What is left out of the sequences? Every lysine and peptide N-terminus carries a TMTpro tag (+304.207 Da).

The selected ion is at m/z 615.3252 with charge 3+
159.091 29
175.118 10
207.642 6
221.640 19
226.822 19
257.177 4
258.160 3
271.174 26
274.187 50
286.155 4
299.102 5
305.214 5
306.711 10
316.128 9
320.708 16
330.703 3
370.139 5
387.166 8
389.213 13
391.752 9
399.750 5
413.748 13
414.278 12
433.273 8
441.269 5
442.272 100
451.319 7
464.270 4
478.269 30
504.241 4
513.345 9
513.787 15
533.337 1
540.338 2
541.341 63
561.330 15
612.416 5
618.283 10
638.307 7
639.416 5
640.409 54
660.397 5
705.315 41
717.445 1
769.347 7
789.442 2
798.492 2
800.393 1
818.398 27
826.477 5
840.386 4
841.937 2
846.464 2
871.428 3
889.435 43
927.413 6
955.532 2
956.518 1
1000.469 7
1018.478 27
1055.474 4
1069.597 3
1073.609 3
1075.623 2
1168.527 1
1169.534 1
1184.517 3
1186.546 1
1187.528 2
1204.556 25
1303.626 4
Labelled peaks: y1 = 175.12, y2 = 274.19, y3 = 389.21, y4 = 504.24, y5 = 618.28, y6 = 705.32, y7 = 818.40, y8 = 889.44, y9 = 1018.48, y10 = 1204.56, y11 = 1303.63, b1 = 442.27, b1^2 = 221.64, b2 = 541.34, b2^2 = 271.17, b3 = 640.41, b3^2 = 320.71, b4^2 = 413.75, b5 = 955.53, b5^2 = 478.27, b6^2 = 513.79, y7-H2O = 800.39, y8-H2O = 871.43, y9-H2O = 1000.47, y10-H2O = 1186.55, y10-NH3 = 1187.53, a1 = 414.28, a2 = 513.35, a3 = 612.42, internal-VW-CO = 258.16, internal-VW = 286.16, internal-WE = 316.13, internal-WEA = 387.17, Imm-W = 159.09, tag ion = 305.21
Ranking:
1. HVVWEALSNDDVR, 99%
PTMs: only the fixed ones | Elemental formula: C75[13C]7H127N21[15N]2O25 | Monoisotopic mass: 1842.9549 Da | From protein: Molybdopterin oxidoreductase, iron-sulfur binding subunit (hmoA, Q6MML9) | Protein positions: 216-228 | Species: Bdellovibrio bacteriovorus | Neutral mass: 1842.954 Da | Residues whose order the peaks leave open: none
Likely co-fragmented peptide: QQVEGASAMGQMFR (3+), giving b2 = 561.33, y5 = 638.31, b3 = 660.40, y6 = 769.35, b4 = 789.44, y7 = 840.39, b5 = 846.46, y8 = 927.41, y10 = 1055.47, y11 = 1184.52

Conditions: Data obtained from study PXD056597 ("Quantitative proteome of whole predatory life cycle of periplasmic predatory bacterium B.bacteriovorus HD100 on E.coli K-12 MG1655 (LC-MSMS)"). Sample origin: Bdellovibrio bacteriovorus HD100. Experimental condition: strain: HD100 and K-12 MG1655; material: cell pellet; genotype: wild type; medium: Ca/HEPES buffer. The sample was digested using trypsin. Instrument for these spectra: Orbitrap Fusion Lumos.